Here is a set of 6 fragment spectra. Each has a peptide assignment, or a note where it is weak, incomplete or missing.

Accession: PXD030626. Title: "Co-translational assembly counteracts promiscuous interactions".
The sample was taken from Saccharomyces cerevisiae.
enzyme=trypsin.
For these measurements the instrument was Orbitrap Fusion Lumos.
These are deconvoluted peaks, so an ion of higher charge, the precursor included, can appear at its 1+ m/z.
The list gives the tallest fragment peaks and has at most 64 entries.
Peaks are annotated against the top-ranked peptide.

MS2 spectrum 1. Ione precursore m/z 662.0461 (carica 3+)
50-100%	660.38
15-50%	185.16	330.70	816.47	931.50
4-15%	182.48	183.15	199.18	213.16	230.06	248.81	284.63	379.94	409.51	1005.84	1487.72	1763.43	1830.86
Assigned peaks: y6 (660.38); y6^2 (330.70); y8 +GV (816.47); y9 +D (931.50); int IV-CO (185.16); int IV (213.16)
Peptide: QNTLLALSIVDGVPIFAGR
Estimated confidence: tentative, 60%
Other candidates: something unlisted [tentative, 40%]

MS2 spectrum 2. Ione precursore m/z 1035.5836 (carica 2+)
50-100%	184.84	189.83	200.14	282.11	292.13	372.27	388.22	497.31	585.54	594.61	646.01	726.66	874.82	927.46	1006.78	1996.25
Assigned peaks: y5 (497.31); b2 +YQ (292.13)
Peptide: YQATSVVNGLLSNLLPGVPK
Estimated confidence: tentative, 60%
Other candidates: something unlisted [tentative, 40%]

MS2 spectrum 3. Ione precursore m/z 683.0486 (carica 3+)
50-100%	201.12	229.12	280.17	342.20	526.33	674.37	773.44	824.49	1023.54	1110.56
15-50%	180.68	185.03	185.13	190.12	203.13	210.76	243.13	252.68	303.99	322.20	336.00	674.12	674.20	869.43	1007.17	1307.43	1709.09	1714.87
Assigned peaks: y6 (674.37); y7 +V (773.44); y9 +SY (1023.54); y10 +S (1110.56); b2 +LA (185.13); b5 +IEV (526.33); b8 +LGQ (824.49); int IEV (342.20)
Peptide: LAIEVLGQLSSYVVELEGK
Estimated confidence: good, 90%
Other candidates: -
PTMs: none | Molecular formula: C93H155N21O30 | Matched intensity: 44% | Cleavages seen: 7 of 18 | Residues whose order the peaks leave open: L1-A2, I3-V5, L6-Q8, S11-Y12, V14-K19

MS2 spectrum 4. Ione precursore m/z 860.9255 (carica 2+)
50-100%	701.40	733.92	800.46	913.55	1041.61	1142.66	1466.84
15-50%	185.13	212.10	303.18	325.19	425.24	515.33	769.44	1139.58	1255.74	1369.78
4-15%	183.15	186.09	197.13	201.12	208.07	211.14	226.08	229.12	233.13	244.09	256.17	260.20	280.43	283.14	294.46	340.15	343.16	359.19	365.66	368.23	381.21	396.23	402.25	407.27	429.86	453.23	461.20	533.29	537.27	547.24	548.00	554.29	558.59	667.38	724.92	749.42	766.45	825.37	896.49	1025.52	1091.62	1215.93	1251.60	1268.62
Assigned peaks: y2 +IK (260.20); y3 +F (407.27); y6 +ENV (749.42); y7 +F (896.49); y8 +E (1025.52); y9 +N (1139.58); y10 +E (1268.62); b3 +[Gln->pyro-Glu]-QID (340.15); b4 +L (453.23); b7 +ENE (825.37); y10-NH3 (1251.60); a2 (197.13); a4 (425.24)
Peptide: [Gln->pyro-Glu]-QIDLENEFENVFIK
Estimated confidence: good, 90%
Other candidates: -
PTMs: cyclisation to pyroglutamate on the N-terminus | Molecular formula: C79H117N17O26 | Matched intensity: 15% | Cleavages seen: 8 of 13 | Residues whose order the peaks leave open: Q1-D3, E9-V11, I13-K14

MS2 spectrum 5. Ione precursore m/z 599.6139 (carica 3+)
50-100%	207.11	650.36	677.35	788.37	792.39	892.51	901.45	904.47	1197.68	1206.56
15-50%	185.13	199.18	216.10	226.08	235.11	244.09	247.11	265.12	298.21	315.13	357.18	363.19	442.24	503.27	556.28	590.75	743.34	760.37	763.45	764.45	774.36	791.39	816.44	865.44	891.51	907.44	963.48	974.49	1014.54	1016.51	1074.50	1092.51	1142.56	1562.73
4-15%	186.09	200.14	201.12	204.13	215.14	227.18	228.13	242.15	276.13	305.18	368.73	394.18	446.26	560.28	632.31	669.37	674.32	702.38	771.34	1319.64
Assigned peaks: y2 +GK (204.13); y3 +T (305.18); y4 +H (442.24); y5 +N (556.28); y6 +I (669.37); y7 +F (816.44); y8 +M[Oxidation] (963.48); y9 +E (1092.51); y10 +N (1206.56); y11 +I (1319.64); y13 +NE (1562.73); b2 +YA (235.11); y9-H2O (1074.50); y10-CH4SO (1142.56); a2 (207.11); int ANE (315.13); int NEI (357.18)
Peptide: YANEINEM[Oxidation]FINHTGK
Estimated confidence: firm, 99%
Other candidates: -
PTMs: oxidation on M8 | Molecular formula: C78H117N21O26S | Matched intensity: 26% | Cleavages seen: 11 of 14 | Residues whose order the peaks leave open: Y1-A2, N3-E4, G14-K15

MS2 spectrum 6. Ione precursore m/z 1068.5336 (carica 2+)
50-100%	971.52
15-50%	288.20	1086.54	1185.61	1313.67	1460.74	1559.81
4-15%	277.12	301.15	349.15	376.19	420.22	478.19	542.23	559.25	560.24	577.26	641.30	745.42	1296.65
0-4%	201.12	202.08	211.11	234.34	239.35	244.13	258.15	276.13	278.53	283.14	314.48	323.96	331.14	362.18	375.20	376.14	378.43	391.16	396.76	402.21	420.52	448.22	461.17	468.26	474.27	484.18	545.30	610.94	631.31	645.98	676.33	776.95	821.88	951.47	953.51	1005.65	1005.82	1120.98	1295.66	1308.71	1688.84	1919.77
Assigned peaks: y2 +LR (288.20); y4 +AD (474.27); y5 +A (545.30); y7 +SL (745.42); y9 +PE (971.52); y10 +D (1086.54); y11 +V (1185.61); y12 +Q (1313.67); y13 +F (1460.74); y14 +V (1559.81); y15 +E (1688.84); b3 +VSN (301.15); b4 +F (448.22); b5 +E (577.26); b6 +V (676.33); b8 +FQ (951.47); y9-H2O (953.51); y12-H2O (1295.66); y12-NH3 (1296.65); b3-H2O (283.14); b5-H2O (559.25); b5-NH3 (560.24); a4 (420.22); int SL (201.12); int SN (202.08); int FQ (276.13); int FE (277.12); int SNF-H2O (331.14); int SNF (349.15); int VFQ (375.20); int FEV (376.19); int NFE (391.16); int SNFE (478.19)
Peptide: VSNFEVFQVDPESLAADLR
Estimated confidence: firm, 99%
Other candidates: -
PTMs: none | Molecular formula: C95H146N24O32 | Matched intensity: 83% | Cleavages seen: 12 of 18 | Residues whose order the peaks leave open: V1-N3, P11-E12, S13-L14, A16-D17, L18-R19